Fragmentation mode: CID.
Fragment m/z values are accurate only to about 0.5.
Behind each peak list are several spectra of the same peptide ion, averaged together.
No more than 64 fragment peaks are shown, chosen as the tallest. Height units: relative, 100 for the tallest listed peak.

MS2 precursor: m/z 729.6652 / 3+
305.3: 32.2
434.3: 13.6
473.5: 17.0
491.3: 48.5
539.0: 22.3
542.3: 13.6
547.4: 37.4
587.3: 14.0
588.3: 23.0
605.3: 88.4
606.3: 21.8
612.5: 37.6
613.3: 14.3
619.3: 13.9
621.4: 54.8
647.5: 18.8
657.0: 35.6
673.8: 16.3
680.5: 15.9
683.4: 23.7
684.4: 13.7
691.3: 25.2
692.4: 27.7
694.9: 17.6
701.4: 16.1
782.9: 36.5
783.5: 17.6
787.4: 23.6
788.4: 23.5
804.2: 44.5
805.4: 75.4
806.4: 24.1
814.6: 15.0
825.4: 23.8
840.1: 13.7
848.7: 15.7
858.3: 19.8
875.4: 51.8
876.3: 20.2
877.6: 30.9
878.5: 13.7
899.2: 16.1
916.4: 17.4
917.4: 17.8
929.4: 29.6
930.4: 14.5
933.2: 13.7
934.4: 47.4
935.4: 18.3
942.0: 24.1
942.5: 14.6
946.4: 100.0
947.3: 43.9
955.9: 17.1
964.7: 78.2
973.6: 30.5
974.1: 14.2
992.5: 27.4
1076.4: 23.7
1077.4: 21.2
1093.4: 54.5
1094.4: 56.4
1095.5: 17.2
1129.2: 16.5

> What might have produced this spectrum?
IQNWDFAAFC(+57.02)ESLNGETGK
Probability: 0.99
Could also be: none close

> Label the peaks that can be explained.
{"305.3": "y3", "434.3": "y4", "491.3": "y5", "542.3": "b4", "547.4": "b9++", "605.3": "y6", "606.3": "y6 isotope", "621.4": "y11++", "657.0": "y12++", "692.4": "y13++", "782.9": "b13-H2O++", "787.4": "y8-H2O or b6-NH3", "804.2": "b6", "805.4": "y8", "806.4": "y8 isotope", "858.3": "b7-NH3", "875.4": "b7", "876.3": "b7 isotope", "877.6": "b15++", "916.4": "y16++ or y9-H2O", "917.4": "y9-NH3", "929.4": "b8-NH3", "930.4": "b8-NH3 isotope", "934.4": "y9", "935.4": "y9 isotope", "942.0": "b16++", "946.4": "b8", "947.3": "b8 isotope", "973.6": "y17++", "992.5": "b17++", "1076.4": "y10-H2O or b9-NH3", "1093.4": "b9", "1094.4": "y10", "1095.5": "y10 isotope"}

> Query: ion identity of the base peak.
At m/z 946.4: b8, corresponding to the first 8 residues (IQNWDFAA), charge 1+.